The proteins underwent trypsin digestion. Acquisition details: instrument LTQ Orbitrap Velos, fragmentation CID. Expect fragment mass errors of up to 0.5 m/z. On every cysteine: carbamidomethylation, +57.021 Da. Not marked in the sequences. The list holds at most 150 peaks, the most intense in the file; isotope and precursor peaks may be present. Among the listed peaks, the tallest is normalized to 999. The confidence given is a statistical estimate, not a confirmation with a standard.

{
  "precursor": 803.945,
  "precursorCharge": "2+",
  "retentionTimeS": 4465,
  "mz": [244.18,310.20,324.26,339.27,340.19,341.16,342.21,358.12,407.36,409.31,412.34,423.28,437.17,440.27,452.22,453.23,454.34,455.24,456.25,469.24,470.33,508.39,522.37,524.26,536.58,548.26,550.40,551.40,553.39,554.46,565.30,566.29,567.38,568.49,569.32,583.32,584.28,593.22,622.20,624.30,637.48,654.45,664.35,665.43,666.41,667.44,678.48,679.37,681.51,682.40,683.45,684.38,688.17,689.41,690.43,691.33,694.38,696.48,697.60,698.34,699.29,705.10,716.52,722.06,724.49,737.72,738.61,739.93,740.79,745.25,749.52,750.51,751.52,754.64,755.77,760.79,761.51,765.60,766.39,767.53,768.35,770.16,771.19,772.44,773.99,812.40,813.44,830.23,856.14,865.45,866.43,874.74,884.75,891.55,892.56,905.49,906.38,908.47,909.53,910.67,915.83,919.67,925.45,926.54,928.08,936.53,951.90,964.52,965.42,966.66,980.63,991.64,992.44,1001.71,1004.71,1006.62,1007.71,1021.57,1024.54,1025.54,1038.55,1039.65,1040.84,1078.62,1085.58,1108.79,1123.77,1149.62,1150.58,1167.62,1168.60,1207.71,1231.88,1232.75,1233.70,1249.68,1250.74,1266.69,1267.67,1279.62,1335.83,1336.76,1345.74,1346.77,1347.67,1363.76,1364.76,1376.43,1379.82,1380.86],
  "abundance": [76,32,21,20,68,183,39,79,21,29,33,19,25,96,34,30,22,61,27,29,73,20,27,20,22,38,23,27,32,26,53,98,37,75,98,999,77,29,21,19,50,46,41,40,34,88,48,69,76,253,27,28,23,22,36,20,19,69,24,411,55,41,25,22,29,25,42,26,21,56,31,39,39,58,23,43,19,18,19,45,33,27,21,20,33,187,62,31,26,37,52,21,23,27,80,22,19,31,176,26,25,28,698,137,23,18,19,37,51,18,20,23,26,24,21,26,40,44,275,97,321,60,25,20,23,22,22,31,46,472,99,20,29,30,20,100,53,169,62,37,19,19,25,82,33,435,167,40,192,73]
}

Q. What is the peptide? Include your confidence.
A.
#1 VQLVELINDPQNPK - confident, 99%

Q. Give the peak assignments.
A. {"583.32": "y5", "925.45": "y8", "1167.62": "y10", "1363.76": "b12", "698.34": "y6", "1038.55": "y9", "1024.54": "b9", "682.40": "b6", "1379.82": "y12", "812.40": "y7", "341.16": "b3", "909.53": "b8", "1266.69": "y11", "1364.76": "b12 isotope", "926.54": "y8 isotope", "1249.68": "b11", "1168.60": "y10 isotope", "569.32": "b5", "566.29": "y5-17", "1025.54": "b9 isotope", "440.27": "b4", "1346.77": "b12-17", "892.56": "b8-17", "358.12": "y3", "244.18": "y2", "1380.86": "y12 isotope", "340.19": "y3-18", "813.44": "y7 isotope", "1267.67": "y11 isotope", "1039.65": "y9 isotope", "699.29": "y6 isotope", "565.30": "y5-18", "1250.74": "b11 isotope", "654.45": "a6", "1150.58": "y10-17", "664.35": "b6-18", "567.38": "y5-17 isotope", "1347.67": "b12-17 isotope", "412.34": "a4", "1149.62": "y10-18", "908.47": "y8-17", "469.24": "y4-17", "891.55": "b8-18", "683.45": "b6 isotope", "551.40": "b5-18", "910.67": "b8 isotope", "1006.62": "b9-18", "1345.74": "b12-18", "324.26": "b3-17", "423.28": "b4-17"}

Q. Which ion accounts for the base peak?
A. At m/z 583.32 the ion is y5, which denotes the last 5 residues (PQNPK), charge 1+.

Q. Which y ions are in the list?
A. y2, y3, y5, y6, y7, y8, y9, y10, y11 and y12.

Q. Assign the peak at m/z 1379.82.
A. Ion y12 is the peak at m/z 1379.82: the last 12 residues (LVELINDPQNPK), charge 1+.